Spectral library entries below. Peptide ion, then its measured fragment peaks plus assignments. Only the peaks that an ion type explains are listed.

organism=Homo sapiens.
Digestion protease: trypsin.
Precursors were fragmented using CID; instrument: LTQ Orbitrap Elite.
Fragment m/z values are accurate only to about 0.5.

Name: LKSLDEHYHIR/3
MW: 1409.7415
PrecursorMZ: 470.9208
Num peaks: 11
329.39 3 b3
418.91 16 y6-H2O++
425.43 9 y3
427.66 30 y6++
542.13 13 y8++
557.29 11 b5
576.38 9 y9-H2O++
585.47 100 y9++
588.51 5 y4
649.63 20 y10++
854.61 4 y6
Confidence: 99%